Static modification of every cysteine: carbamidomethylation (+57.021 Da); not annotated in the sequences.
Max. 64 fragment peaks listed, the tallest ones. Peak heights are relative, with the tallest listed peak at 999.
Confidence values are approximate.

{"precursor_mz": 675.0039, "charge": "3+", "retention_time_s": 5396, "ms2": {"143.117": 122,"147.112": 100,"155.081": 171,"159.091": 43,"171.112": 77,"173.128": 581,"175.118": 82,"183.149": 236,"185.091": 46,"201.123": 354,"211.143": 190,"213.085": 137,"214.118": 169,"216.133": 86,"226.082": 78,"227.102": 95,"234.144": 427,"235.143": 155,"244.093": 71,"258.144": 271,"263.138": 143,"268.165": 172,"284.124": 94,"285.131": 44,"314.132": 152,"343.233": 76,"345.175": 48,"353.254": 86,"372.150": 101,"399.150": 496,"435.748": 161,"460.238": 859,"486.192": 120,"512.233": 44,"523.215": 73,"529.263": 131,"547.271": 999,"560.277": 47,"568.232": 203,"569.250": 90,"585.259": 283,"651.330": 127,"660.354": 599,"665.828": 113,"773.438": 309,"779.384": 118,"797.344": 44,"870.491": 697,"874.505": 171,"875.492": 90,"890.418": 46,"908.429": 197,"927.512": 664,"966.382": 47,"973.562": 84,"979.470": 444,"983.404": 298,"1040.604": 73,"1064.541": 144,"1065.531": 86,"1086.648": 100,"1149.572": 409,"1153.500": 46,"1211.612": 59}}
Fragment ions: {"y1 +K": 147.112, "y2 +S": 234.144, "y4 +PE": 460.238, "y5 +S": 547.271, "y6 +I": 660.354, "y7 +L": 773.438, "y8 +P": 870.491, "y8++": 435.748, "y9 +G": 927.512, "y10 +I": 1040.604, "b2 +VN": 214.118, "b6": 585.259, "b8 +PD": 797.344, "b10 +AD": 983.404, "b12 +IG": 1153.500, "y2-H2O": 216.133, "y3-H2O": 345.175, "y5-H2O": 529.263, "b6-NH3": 568.232, "b10-NH3": 966.382, "int(IG-CO)": 143.117, "int(GP)": 155.081, "int(IG)": 171.112, "int(IS-CO)": 173.128, "int(PL-CO)": 183.149, "int(SP)": 185.091, "int(IS)": 201.123, "int(PL)": 211.143, "int(PD)": 213.085, "int(NE-H2O)": 226.082, "int(EP)": 227.102, "int(NE)": 244.093, "int(IGP)": 268.165, "int(PDA)": 284.124, "int(SPE)": 314.132, "int(AGNE)": 372.150, "int(PDAD)": 399.150, "int(PDADI)": 512.233}
Peptide call: VNAGNEPDADIGPLISPESK [0.99]
Formula: C86H139N23O33
Error: -0.3 ppm
Intensity explained: 73%
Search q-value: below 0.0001
Observed mass: 2021.990 Da
Order not shown by the fragments: V1-N2, A3-E6, P7-D8, A9-D10, P17-E18

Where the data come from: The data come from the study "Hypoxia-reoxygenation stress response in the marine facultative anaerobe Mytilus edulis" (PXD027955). The sample derives from Mytilus edulis. Conditions of this sample: material: digestive gland mitochondria; extract: phosphoprotein enrichment; treatment: normoxic control. The peptides result from digestion with trypsin. The peptides were measured on Q Exactive.